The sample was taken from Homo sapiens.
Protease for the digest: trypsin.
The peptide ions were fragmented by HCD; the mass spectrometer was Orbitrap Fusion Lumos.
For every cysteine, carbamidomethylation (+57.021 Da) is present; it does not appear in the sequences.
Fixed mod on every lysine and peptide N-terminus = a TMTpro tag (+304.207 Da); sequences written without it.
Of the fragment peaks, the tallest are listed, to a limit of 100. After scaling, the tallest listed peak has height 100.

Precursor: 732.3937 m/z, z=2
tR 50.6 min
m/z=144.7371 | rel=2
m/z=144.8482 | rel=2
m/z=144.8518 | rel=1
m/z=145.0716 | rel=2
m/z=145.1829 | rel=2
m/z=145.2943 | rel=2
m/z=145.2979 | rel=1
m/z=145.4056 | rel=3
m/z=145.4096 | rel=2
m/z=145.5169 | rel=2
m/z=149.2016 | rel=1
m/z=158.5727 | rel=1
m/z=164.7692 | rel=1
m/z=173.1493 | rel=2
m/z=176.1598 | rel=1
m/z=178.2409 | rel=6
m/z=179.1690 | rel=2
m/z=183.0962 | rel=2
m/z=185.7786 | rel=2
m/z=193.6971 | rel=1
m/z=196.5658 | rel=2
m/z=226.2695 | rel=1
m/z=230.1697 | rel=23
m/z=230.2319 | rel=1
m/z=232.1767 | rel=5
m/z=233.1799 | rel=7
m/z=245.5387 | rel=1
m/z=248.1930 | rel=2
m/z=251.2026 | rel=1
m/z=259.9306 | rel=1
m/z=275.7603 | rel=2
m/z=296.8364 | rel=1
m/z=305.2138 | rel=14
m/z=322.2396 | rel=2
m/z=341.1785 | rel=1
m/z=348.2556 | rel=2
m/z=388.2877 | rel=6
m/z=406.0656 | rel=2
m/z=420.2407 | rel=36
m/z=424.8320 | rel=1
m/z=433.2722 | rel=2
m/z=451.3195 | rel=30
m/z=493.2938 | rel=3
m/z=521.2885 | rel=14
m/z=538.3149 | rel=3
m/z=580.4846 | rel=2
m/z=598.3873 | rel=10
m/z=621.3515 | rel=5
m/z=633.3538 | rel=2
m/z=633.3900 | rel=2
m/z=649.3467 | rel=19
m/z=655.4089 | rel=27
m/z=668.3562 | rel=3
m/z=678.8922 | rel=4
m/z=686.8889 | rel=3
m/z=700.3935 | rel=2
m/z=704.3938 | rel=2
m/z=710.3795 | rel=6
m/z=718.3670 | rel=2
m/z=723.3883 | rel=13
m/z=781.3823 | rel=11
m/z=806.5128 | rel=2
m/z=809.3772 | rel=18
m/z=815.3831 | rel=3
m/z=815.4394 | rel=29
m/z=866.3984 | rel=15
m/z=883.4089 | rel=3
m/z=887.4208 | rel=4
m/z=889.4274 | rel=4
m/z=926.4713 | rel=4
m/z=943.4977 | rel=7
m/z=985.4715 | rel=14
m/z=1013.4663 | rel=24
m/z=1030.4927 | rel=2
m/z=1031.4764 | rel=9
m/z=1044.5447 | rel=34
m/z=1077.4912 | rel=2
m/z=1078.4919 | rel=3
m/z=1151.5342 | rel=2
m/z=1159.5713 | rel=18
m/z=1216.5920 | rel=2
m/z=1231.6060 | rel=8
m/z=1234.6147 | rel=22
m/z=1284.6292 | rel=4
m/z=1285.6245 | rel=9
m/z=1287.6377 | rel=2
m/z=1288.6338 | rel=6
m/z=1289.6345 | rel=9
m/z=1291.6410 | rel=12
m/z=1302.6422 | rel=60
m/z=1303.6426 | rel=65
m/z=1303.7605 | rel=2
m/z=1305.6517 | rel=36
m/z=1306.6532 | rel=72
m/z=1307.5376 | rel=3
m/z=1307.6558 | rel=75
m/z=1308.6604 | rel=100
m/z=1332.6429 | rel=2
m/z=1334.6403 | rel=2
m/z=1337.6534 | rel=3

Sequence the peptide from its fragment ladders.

The precursor at m/z 732.3937 with charge 2+ has a neutral mass of 1462.773 Da.

Take water plus a proton (19.018) as the start and read the y series from the C-terminus:
y1 451.3195: +432.3017 = K(+304.21)
y2 598.3873: +147.0678 = F
y3 655.4089: +57.0216 = G
y4 815.4394: +160.0305 = C(+57.02)
y5 943.4977: +128.0583 = Q
y6 1044.5447: +101.0470 = T
From: last y ion; to: whole peptide (MH+); difference: 419.24 = D with the terminal +304.21

b ladder from the N-terminus, baseline proton = 1.007:
b1 420.2407: +419.2334 = D with the terminal +304.21
b2 521.2885: +101.0478 = T
b3 649.3467: +128.0582 = Q
b4 809.3772: +160.0305 = C(+57.02)
b5 866.3984: +57.0212 = G
b6 1013.4663: +147.0679 = F
The last b ion falls 432.30 short of MH+ minus water, which corresponds to K(+304.21)

Match: DTQCGFK, calculated mass 1462.774 Da.

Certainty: 0.99
Fragment assignments:
- 451.3195: y1
- 598.3873: y2
- 655.4089: y3
- 815.4394: y4
- 943.4977: y5
- 1044.5447: y6
- 420.2407: b1
- 521.2885: b2
- 649.3467: b3
- 809.3772: b4
- 866.3984: b5
- 1013.4663: b6
- 926.4713: y5-NH3
- 493.2938: a2
- 621.3515: a3
- 781.3823: a4
- 985.4715: a6
- 723.3883: prec-H2O^2+
- 305.2138: cleaved tag